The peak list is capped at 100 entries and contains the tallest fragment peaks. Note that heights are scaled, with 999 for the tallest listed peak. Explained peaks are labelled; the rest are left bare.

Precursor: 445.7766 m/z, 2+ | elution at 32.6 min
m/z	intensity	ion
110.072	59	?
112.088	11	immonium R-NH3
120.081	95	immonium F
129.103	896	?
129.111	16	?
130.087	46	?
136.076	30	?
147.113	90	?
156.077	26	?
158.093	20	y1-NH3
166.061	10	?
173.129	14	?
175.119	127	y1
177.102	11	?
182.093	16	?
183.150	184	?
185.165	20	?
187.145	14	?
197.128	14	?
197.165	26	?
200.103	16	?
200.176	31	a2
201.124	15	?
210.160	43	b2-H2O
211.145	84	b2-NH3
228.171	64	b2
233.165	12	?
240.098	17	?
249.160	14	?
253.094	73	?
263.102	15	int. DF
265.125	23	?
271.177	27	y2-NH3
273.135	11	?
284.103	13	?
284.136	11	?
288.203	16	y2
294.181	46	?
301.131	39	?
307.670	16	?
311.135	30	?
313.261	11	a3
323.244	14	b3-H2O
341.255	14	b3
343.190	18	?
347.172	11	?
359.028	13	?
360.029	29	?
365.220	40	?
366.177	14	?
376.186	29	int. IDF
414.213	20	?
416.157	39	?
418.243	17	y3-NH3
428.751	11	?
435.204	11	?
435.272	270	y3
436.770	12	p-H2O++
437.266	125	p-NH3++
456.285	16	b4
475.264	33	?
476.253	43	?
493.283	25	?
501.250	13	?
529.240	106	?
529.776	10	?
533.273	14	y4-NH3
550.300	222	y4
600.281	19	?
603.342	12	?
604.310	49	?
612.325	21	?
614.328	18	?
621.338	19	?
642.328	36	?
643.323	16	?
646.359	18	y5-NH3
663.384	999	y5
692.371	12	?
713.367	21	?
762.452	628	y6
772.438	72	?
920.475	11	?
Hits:
* KVIDFIR (99%)
Modifications: none
Share of listed intensity explained: 53%
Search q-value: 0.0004
From protein: Cytochrome P450, family 2, subfamily P, polypeptide 9 (cyp2p9, Q5TZ85)
Residues: 247-253
Residues whose order the peaks leave open: none

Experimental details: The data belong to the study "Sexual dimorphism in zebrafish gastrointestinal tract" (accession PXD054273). Species sampled: Danio rerio. Proteins were proteolysed with trypsin. Which instrument and fragmentation? Q Exactive HF and HCD.